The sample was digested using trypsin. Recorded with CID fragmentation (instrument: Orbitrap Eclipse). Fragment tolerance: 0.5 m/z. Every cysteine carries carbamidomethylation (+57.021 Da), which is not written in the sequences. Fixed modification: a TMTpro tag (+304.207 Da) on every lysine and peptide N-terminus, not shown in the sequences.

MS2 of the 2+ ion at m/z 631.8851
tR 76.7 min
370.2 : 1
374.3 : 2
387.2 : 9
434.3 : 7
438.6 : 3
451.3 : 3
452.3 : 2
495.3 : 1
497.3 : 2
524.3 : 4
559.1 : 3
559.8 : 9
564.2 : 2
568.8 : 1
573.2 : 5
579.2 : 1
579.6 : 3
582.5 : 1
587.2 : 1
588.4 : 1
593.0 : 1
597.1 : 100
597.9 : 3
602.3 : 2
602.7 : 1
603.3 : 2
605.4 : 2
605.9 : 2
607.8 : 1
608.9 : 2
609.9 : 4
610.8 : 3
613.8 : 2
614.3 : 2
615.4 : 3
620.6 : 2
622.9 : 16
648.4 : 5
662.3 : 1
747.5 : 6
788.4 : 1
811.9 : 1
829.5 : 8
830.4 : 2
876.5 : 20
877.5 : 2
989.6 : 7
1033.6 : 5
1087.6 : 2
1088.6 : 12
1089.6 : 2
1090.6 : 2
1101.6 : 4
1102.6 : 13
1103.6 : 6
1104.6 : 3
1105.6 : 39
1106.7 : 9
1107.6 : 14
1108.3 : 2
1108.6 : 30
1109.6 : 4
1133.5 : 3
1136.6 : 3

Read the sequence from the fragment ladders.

The neutral mass is 1261.756 Da for the 2+ precursor at m/z 631.8851.

y ladder, starting at 19.018 for water plus a proton, read from the C-terminus:
y ion 387.2: +368.2 = an unresolved gap
y ion 615.4: +228.2 = possibly D + L/I, or E + V, or M + P, or N + N (order not shown)
y ion 829.5: +214.1 = possibly D + V, or L/I + T (order not shown)
Remaining mass between the last y ion and MH+: 433.3 = E with the terminal +304.21

Series: b; read from: N-terminus; start: a proton (1.007):
b1 434.3: +433.3 = E with the terminal +304.21
b3 648.4: +214.1 = possibly D + V, or L/I + T (order not shown)
b4 747.5: +99.1 = V
b5 876.5: +129.0 = E
b6 989.6: +113.1 = L/I
b7 1088.6: +99.0 = V
Final b -> MH+ less water: 156.2 = R

What the steps support is E{214.1}VELVR; they leave the rest open. L is written for L/I.

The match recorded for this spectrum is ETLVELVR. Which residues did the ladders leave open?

TL accounts for the 214.1 gap (calc. 214.132).
Total: 1261.757 Da calculated, 1261.756 Da from the precursor.

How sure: 0.98
Annotation: 387.2 y3; 434.3 b1; 615.4 y5; 622.9 precursor-H2O++; 648.4 b3; 747.5 b4; 829.5 y7; 830.4 y7 isotope; 876.5 b5; 877.5 b5 isotope; 989.6 b6; 1088.6 b7; 1089.6 b7 isotope